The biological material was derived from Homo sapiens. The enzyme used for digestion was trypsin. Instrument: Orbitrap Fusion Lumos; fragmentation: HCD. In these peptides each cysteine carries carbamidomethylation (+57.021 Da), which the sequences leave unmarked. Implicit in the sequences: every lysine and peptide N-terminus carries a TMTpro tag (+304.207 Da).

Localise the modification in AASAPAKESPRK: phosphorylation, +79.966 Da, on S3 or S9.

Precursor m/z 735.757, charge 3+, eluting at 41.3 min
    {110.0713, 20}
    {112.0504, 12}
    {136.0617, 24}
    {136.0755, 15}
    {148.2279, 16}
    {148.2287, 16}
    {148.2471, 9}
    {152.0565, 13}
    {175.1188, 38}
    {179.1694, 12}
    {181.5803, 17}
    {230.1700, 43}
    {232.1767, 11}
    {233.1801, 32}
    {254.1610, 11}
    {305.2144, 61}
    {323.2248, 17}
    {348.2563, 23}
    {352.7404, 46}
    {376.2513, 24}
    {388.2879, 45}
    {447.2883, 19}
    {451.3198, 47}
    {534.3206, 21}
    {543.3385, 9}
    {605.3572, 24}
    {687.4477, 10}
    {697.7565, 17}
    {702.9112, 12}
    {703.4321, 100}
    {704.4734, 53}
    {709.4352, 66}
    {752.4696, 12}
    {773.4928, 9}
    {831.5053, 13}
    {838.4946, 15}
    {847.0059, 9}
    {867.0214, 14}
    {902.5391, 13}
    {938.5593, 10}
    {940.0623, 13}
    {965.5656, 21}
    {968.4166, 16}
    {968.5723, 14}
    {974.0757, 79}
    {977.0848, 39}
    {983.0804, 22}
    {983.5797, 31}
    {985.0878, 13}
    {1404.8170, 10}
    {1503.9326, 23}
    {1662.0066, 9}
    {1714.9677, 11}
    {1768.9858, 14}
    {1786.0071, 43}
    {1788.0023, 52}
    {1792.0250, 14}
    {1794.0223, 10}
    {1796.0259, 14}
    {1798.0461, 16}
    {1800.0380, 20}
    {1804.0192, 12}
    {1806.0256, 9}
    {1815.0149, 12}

Answer: S9 (AASAPAKES[+79.9663]PRK). A modification at S9 accounts for b3 at 534.3206 and b4 at 605.3572, whereas one at S3 does not.

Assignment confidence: 0.99
Assigned peaks: 305.21 cleaved tag, 704.47 y3, 451.32 y1, 352.74 y3 2+, 376.25 b1, 605.36 b4, 348.26 a1, 534.32 b3, 447.29 b2, 902.54 y5-H3PO4, 687.45 y3-NH3, 773.49 y4-H3PO4